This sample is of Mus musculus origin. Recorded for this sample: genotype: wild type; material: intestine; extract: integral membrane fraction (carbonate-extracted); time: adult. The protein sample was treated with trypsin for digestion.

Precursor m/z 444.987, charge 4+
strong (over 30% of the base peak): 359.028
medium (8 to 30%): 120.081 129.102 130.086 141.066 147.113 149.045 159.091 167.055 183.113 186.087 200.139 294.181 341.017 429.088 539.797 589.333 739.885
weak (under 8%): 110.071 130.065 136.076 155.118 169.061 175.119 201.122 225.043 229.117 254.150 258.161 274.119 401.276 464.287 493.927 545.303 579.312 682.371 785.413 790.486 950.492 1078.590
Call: ANIDWVKENKDAVFK - 99%
Modifications: none; Molecular formula: C81H125N21O24; Theoretical neutral mass: 1775.9206 Da; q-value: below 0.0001; Observed mass: 1775.919 Da; Order not fixed by the main ion series: A1-N2, E8-K10, A12-V13
Annotation:
129.10: y1-H2O
159.09: Imm-W
147.11: y1
294.18: y2
120.08: Imm-F
739.89: y12²⁺
539.80: y9²⁺
589.33: y10²⁺
130.09: y1-NH3
186.09: b2
169.06: b2-NH3
682.37: y11²⁺
579.31: y5
950.49: y8
464.29: y4
1078.59: y9